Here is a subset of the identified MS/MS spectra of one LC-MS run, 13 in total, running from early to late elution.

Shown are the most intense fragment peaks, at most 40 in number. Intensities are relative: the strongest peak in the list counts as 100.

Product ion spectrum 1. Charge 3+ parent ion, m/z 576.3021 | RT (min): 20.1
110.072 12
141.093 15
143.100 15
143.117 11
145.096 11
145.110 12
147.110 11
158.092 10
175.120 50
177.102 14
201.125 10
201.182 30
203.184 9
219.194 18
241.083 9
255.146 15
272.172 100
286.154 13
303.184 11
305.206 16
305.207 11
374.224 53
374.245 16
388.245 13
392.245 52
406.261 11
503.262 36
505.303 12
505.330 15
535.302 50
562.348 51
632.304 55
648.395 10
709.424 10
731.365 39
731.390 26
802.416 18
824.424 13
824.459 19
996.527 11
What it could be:
1. [+304.2054]-SIGFDTAVEEAQR, 0.99
Calculated mass: 1725.8840 Da
Backbone bonds with an ion: 10 of 12
Order taken from the database: E10-Q12
Peak annotations:
175.12,y1
503.26,y4
632.30,y5
731.37,y6
802.42,y7
392.25,b1
505.33,b2
562.35,b3
709.42,b4
824.46,b5
996.53,b7
158.09,y1-17
286.15,y2-17

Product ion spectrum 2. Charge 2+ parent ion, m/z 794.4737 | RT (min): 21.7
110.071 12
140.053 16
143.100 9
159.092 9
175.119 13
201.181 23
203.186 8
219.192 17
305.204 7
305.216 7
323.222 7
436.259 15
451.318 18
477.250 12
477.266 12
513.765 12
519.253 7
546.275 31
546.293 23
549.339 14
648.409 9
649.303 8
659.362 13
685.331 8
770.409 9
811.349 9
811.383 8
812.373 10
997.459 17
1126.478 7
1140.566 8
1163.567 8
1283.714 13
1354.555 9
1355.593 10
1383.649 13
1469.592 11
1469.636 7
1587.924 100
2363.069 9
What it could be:
1. [+304.2054]-MLVTTVGMK[+304.2054], 0.90
Calculated mass: 1586.9349 Da
Backbone bonds with an ion: 4 of 8
Order taken from the database: T4-M8
Peak annotations:
451.32,y1
436.26,b1
549.34,b2
648.41,b3

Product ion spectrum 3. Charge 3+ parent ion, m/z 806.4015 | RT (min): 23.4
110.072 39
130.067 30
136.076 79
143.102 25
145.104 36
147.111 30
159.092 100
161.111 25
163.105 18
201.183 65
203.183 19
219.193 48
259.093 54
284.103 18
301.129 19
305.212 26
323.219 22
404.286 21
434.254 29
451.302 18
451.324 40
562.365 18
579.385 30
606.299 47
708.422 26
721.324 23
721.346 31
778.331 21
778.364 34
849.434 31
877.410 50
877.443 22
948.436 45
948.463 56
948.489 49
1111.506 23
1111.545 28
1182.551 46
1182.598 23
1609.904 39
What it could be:
1. [+304.2054]-EGDNGVAYAWNMPEQK[+304.2054], 0.90
Calculated mass: 2416.1943 Da
Backbone bonds with an ion: 6 of 15
From protein: Phospholipase A-2-activating protein (Ahy_B03g068150, A0A445A8S8)
Order taken from the database: G2-D3, G5-P13
Peak annotations:
451.32,y1
579.39,y2
708.42,y3
849.43,y12^2
434.25,b1
606.30,b3
136.08,immonium Y
159.09,immonium W
305.21,cleaved tag

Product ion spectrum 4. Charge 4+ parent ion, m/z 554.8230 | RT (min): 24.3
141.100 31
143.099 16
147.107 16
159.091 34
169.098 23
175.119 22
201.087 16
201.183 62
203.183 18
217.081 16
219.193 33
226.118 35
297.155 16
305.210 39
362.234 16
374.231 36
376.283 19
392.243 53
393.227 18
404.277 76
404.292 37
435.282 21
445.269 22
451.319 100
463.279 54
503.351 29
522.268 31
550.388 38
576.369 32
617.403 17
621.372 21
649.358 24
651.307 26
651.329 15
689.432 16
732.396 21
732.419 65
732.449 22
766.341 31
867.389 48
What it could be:
1. [+304.2054]-VVNDPQAELIDPAVK[+304.2054], 0.90
Calculated mass: 2215.2674 Da
Backbone bonds with an ion: 6 of 14
From protein: NAD-dependent epimerase/dehydratase domain-containing protein (Ahy_B03g067633, A0A445A7C6)
Order taken from the database: P5-A13
Peak annotations:
451.32,y1
550.39,y2
404.28,b1
503.35,b2
617.40,b3
732.42,b4
621.37,y9-18^2
376.28,a1
297.16,int PQA

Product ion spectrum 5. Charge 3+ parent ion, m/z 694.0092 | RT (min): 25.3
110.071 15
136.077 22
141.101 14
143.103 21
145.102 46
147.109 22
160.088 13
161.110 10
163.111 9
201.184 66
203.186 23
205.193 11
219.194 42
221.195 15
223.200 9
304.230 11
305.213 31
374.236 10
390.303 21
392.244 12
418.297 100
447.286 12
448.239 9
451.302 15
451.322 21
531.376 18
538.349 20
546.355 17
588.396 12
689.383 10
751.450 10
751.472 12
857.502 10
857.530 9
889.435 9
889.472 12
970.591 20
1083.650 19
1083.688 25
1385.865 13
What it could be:
1. [+304.2054]-SLGDGDGGEVAELQWSR, 0.90
Calculated mass: 2079.0176 Da
Backbone bonds with an ion: 4 of 16
Order taken from the database: L2-V10, A11-E12, L13-Q14, W15-R17
Peak annotations:
448.24,y3
689.38,y5
889.44,y7
392.24,b1
305.21,cleaved tag

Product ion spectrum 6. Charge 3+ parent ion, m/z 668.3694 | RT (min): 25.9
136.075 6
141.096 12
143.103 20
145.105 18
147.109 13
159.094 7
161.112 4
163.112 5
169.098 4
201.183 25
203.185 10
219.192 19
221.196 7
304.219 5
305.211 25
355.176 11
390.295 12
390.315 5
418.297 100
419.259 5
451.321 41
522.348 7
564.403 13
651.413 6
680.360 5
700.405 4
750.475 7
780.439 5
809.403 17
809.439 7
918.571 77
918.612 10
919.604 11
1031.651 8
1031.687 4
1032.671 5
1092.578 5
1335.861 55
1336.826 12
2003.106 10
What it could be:
1. [+304.2054]-NFNEITSIEEAK[+304.2054], 0.90
Calculated mass: 2002.0832 Da
Backbone bonds with an ion: 6 of 11
Order taken from the database: F2-N3, I5-I8
Peak annotations:
451.32,y1
522.35,y2
780.44,y4
419.26,b1
680.36,b3
809.40,b4
1092.58,b7-18
305.21,cleaved tag

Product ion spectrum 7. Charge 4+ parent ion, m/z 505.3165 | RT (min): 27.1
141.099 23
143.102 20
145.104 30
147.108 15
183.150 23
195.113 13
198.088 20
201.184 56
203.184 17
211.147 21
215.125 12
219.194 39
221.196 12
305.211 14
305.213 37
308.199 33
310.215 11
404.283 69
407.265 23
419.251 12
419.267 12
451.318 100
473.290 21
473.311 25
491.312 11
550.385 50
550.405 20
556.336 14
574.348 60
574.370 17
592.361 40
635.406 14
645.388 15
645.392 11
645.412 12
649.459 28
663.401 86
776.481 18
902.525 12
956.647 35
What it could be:
1. [+304.2054]-VSTALGSAAPPLVVK[+304.2054], 0.99
Calculated mass: 2017.2397 Da
Backbone bonds with an ion: 9 of 14
Order taken from the database: G6-A9, P10-L12
Peak annotations:
451.32,y1
550.39,y2
649.46,y3
956.65,y6
404.28,b1
491.31,b2
592.36,b3
663.40,b4
776.48,b5
473.31,b2-18
574.35,b3-18
645.39,b4-18
902.53,b7-18
635.41,a4
195.11,int PP
308.20,int PPL
310.22,int PLV
407.27,int PPLV
305.21,cleaved tag

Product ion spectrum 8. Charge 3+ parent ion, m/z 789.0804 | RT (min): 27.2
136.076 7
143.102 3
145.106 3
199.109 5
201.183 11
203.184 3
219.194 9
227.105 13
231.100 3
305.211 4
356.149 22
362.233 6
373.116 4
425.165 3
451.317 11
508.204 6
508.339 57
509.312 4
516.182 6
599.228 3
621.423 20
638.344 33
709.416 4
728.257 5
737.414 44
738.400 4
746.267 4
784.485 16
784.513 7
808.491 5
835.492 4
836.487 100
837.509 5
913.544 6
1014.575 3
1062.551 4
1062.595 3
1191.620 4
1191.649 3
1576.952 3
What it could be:
1. [+304.2054]-GFEVVPEEC[+57.0215]TEYIGK[+304.2054], 0.99
Calculated mass: 2364.2133 Da
Backbone bonds with an ion: 10 of 14
Order taken from the database: F2-E3, P6-E8, T10-E11
Peak annotations:
451.32,y1
508.34,y2
621.42,y3
784.49,y4
1014.58,y6
362.23,b1
638.34,b3
737.41,b4
836.49,b5
1191.62,b8
709.42,a4
808.49,a5
199.11,int PE-28
227.11,int PE
746.27,int PEEC[+57.0215]TE
136.08,immonium Y
305.21,cleaved tag

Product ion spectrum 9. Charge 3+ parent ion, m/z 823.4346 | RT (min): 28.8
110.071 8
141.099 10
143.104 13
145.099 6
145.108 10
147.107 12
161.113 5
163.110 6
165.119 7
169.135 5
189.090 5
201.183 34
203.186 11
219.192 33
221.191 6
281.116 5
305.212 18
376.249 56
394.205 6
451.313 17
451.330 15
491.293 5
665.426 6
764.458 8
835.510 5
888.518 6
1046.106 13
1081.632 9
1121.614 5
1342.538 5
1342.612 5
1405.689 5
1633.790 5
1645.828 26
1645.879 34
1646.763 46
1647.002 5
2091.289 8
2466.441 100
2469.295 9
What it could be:
1. [+304.2054]-WGAELYHEDVEAVDVK[+304.2054], 0.90
Calculated mass: 2467.2845 Da
Backbone bonds with an ion: 5 of 15
From protein: Thioredoxin reductase (Ahy_A06g026789, A0A445CLN0)
Order taken from the database: G2-D9, V10-E11, A12-V13, D14-V15
Peak annotations:
451.31,y1
665.43,y3
835.51,y5
491.29,b1
1405.69,b9
1633.79,b11
110.07,immonium H
305.21,cleaved tag

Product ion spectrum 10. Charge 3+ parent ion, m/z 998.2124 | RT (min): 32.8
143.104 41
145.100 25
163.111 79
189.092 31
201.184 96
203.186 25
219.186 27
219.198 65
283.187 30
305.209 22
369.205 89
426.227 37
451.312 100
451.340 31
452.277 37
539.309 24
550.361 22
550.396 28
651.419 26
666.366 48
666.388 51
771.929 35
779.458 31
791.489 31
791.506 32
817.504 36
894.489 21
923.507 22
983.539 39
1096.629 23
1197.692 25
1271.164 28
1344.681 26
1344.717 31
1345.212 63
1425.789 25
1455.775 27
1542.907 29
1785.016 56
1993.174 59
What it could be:
1. [+304.2054]-FVDISK[+304.2054]EDLELGDEDEVK[+304.2054], 0.90
Calculated mass: 2991.6056 Da
Backbone bonds with an ion: 8 of 17
Order taken from the database: V2-D3, S5-D8, L9-E10, L11-D13, E14-E16
Peak annotations:
451.31,y1
550.40,y2
923.51,y5
1271.16,y17^2
452.28,b1
666.37,b3
779.46,b4
771.93,b8^2
1785.02,b10
305.21,cleaved tag

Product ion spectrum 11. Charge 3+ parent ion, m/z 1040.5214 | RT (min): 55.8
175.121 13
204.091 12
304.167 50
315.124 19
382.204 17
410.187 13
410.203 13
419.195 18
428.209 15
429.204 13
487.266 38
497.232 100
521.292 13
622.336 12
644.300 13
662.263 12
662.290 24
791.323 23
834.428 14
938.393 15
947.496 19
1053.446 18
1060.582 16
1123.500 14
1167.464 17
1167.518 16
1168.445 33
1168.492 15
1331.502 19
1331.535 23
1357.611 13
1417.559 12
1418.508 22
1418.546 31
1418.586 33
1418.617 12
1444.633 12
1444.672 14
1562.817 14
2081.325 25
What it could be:
1. [+304.2054]-TDTPDLLSSLNTLSSFYEENTPQSR, 0.90
Calculated mass: 3118.5249 Da
Backbone bonds with an ion: 11 of 24
From protein: Conserved oligomeric Golgi complex subunit 6 (Ahy_Scaffold1g107273, A0A444WV24)
Order taken from the database: T1-D2, P4-D5, S8-T12, S15-F16, Y17-T21, P22-S24
Peak annotations:
175.12,y1
487.27,y4
1123.50,y9
1357.61,y11
1444.63,y12
521.29,b2
622.34,b3
834.43,b5
947.50,b6
1060.58,b7
1562.82,b12

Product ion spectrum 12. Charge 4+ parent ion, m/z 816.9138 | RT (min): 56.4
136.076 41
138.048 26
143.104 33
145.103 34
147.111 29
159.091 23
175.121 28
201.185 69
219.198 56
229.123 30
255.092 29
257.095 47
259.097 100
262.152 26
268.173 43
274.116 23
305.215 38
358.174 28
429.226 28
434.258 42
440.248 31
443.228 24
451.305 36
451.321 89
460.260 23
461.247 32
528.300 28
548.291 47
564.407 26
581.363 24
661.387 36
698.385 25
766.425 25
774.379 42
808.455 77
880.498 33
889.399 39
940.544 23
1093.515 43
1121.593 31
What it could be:
1. [+304.2054]-ENIFANQLLFGSSGEFLGFDANEPTSR, 0.90
Calculated mass: 3263.6042 Da
Backbone bonds with an ion: 9 of 26
Order taken from the database: N2-I3, A5-Q7, L8-F19, A21-E23, P24-T25
Peak annotations:
175.12,y1
262.15,y2
460.26,y4
774.38,y7
889.40,y8
434.26,b1
661.39,b3
808.46,b4
1121.59,b7
443.23,y4-17
305.22,cleaved tag

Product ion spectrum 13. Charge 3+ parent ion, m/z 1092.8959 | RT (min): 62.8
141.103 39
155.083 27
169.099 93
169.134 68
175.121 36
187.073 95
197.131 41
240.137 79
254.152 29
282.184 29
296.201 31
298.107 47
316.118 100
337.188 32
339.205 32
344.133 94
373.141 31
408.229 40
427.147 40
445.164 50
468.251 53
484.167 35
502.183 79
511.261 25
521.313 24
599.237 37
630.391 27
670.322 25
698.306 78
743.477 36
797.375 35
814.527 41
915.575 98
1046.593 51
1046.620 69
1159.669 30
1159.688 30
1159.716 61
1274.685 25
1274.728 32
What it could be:
1. [+42.0106]-AGEEGP[+15.9949]VVAAEPAAPAIGEPMDIMTALQLTLR, 0.85
Calculated mass: 3275.6418 Da
Backbone bonds with an ion: 11 of 31
From protein: 40S ribosomal protein S12 (Ahy_A10g048814, A0A445B5Y6)
Order taken from the database: A1-P6, A9-M21, Q28-L31
Peak annotations:
175.12,y1
630.39,y5
743.48,y6
814.53,y7
915.58,y8
1046.59,y9
1159.69,y10
1274.73,y11
599.24,b6
698.31,b7
797.38,b8
240.14,int PAA
282.18,int PAI
298.11,int GEE-18
316.12,int GEE
337.19,int PAAP
339.21,int PAIG
344.13,int PMD
373.14,int GEEG
408.23,int PAAPA
468.25,int PAIGE
521.31,int PAAPAI

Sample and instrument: The origin of the sample is Arachis hypogaea. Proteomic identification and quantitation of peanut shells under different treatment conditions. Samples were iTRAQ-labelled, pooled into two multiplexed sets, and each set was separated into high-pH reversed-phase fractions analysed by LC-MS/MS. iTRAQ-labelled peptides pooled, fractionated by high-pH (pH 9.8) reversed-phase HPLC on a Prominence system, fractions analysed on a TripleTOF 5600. Conditions of this sample: run type: fraction series; material: shell; extract: high-pH reversed-phase peptide fraction; itraq channels: mixed treatment conditions. Enzyme used for proteolysis: trypsin. Data were collected on TripleTOF 5600.